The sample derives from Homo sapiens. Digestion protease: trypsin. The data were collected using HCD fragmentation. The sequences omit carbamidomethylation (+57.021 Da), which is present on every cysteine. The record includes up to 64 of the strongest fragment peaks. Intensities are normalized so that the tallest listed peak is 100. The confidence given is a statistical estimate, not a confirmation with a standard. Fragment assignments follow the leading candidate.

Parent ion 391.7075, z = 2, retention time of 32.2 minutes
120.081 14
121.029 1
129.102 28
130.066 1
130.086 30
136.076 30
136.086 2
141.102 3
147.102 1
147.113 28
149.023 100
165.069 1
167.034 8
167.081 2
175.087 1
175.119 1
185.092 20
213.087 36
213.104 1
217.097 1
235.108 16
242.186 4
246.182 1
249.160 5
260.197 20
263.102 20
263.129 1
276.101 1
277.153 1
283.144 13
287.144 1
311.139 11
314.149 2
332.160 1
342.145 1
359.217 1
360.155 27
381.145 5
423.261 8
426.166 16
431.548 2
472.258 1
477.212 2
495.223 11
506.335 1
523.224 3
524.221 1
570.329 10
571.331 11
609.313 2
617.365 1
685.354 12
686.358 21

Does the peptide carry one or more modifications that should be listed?
No, none.

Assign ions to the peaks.
120.081: imm F
129.102: y1-H2O
130.086: y1-NH3
136.076: imm Y
147.113: y1
185.092: a2
213.087: b2
235.108: internal DF-CO
242.186: y2-H2O
260.197: y2
263.102: internal DF
277.153: y4-NH3^2
283.144: internal FY-CO
311.139: internal FY
332.160: a3
342.145: b3-H2O
360.155: b3
423.261: y3
426.166: internal DFY
495.223: a4
523.224: b4
570.329: y4
685.354: y5

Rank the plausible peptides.
  PDFYLK - 0.98